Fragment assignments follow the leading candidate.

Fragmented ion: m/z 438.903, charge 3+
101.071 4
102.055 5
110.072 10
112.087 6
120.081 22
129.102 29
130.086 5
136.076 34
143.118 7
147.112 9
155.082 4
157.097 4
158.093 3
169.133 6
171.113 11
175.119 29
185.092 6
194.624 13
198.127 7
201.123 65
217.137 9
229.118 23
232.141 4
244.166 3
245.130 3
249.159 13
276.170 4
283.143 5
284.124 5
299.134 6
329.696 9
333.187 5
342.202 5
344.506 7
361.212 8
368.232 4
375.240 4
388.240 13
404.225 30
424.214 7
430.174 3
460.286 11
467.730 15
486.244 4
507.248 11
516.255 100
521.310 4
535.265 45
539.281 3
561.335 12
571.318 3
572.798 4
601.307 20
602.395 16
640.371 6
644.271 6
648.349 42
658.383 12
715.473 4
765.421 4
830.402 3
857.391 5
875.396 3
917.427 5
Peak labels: 112.087 (R-NH3 immonium), 143.118 (a(2)), 158.093 (y(1)-NH3), 171.113 (b(2)), 175.119 (y(1)), 194.624 (y(3)++), 299.134 (internal PSN), 344.506 (y(9)+++), 388.240 (y(3)), 424.214 (y(7)++), 430.174 (internal PSNM), 467.730 (y(8)++), 486.244 (y(4)-NH3), 507.248 (y(9)-H2O++), 516.255 (y(9)++), 572.798 (y(10)++), 601.307 (y(11)++), 644.271 (internal PSNMVD), 917.427 (y(8)-NH3)
Best candidate: LGIPSNMVDGRR
Est. probability: 99%
Theoretical neutral mass: 1313.6874 Da | Bonds covered: 7 of 11 | Precursor neutral mass: 1313.687 Da

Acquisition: Species of origin: Maribacter sp. MAR_2009_72. Recorded for this sample: strain: MAR_2009_72 (DSM 29384); material: cells; medium: HaHa_100V with 0.3 g/L casamino acids; treatment: galactose; dose: 2 g/L; time: harvest at OD600 0.25. enzyme=trypsin. The instrument was Q Exactive HF, and the fragmentation method was HCD.